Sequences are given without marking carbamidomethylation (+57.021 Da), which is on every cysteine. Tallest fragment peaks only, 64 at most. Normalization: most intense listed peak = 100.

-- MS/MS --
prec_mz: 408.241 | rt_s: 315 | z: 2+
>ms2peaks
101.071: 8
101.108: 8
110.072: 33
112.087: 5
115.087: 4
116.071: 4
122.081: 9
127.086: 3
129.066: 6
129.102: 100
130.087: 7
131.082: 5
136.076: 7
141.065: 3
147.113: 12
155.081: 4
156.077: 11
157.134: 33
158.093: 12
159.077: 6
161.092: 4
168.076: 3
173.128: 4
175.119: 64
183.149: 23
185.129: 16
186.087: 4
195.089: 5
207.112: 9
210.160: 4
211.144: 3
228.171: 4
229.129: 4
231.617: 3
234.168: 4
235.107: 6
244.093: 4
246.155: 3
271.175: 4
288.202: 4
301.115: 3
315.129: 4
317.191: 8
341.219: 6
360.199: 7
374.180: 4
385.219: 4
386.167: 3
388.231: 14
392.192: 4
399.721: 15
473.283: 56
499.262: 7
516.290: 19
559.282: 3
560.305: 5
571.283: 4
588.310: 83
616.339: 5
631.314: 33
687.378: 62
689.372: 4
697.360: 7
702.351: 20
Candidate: KVDANLR 0.98
PTMs: none
Chemical formula: C34H62N12O11
Theoretical neutral mass: 814.4661 Da
Share of listed intensity explained: 38%
Bond coverage: 5 of 6
Order not fixed by the main ion series: A4-N5
Explained peaks:
588.310: y5
175.119: y1
687.378: y6
473.283: y4
158.093: y1-17
101.108: a1
112.087: imm(R-17)
210.160: b2-18
385.219: y3-17
271.175: y2-17
288.202: y2
228.171: b2
571.283: y5-17
301.115: int. DAN
211.144: b2-17

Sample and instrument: organism=Chlamydomonas reinhardtii. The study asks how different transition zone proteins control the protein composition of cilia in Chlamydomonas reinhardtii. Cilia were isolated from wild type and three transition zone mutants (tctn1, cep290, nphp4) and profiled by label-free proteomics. The sample: strain: 21gr (CC-1690, mt+); genotype: wild type; material: cilia. The proteins were cleaved with trypsin. Run on Q Exactive HF, fragmented with HCD.